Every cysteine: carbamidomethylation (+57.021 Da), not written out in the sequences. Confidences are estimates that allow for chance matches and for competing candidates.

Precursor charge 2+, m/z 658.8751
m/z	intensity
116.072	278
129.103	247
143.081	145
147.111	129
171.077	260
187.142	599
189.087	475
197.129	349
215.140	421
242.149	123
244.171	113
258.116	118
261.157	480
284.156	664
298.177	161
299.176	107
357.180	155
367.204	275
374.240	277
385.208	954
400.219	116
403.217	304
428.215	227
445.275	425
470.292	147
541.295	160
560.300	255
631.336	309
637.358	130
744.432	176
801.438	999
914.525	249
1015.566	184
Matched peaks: y1-H2O = 129.103, y1 = 147.111, b2-H2O = 171.077, int TL-CO = 187.142, b2 = 189.087, int TL-H2O = 197.129, int TL = 215.140, int GLA = 242.149, y2 = 261.157, b3-H2O = 284.156, y3 = 374.240, b4-H2O = 385.208, b4 = 403.217, y4 = 445.275, y5 = 560.300, y6 = 631.336, y7 = 744.432, y8 = 801.438, y9 = 914.525, y10 = 1015.566
Sequence: STLTIGLADALNK
Confidence in the match: weak, 50%
Next best: STITIGLADALNK (weak, 50%)
These differ only by I and L, which have the same mass.
Neutral mass: 1315.736 Da

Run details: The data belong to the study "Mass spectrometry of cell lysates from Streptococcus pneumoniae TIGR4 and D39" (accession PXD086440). The study covers Streptococcus pneumoniae TIGR4 and Streptococcus pneumoniae D39. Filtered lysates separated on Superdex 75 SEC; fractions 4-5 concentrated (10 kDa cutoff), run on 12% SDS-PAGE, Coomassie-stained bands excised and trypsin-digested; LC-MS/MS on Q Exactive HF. Enzyme used for proteolysis: trypsin. What were the spectra measured on? Q Exactive HF.